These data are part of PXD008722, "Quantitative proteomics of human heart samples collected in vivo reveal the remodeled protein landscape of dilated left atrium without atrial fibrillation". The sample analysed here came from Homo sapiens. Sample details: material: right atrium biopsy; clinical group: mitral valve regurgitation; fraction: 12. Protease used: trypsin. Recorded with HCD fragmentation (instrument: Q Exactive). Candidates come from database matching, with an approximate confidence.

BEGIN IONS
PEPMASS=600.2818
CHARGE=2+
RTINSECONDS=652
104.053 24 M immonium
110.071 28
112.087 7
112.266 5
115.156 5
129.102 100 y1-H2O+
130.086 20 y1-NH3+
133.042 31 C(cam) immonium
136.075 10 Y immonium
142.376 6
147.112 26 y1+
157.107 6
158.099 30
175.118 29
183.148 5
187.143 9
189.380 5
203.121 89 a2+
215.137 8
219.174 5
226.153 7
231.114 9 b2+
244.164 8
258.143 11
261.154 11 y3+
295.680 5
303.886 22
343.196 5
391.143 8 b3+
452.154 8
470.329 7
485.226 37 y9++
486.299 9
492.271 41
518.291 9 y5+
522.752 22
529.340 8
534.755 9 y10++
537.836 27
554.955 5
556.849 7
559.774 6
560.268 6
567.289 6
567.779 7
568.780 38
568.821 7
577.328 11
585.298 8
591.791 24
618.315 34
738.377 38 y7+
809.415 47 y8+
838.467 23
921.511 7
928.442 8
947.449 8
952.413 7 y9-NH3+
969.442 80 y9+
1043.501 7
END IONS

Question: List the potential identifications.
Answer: MVC[Carbamidomethyl]AGYKEGGK
Reliability: very strong, 99%

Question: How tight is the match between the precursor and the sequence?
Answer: Expected m/z 600.2810; deviation +1.3 ppm.

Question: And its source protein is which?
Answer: Plasma kallikrein (KLKB1, P03952), residues 561 to 571.

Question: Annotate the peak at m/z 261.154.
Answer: Assignment for m/z 261.154: y3+, i.e. the last 3 residues (GGK), charge 1+.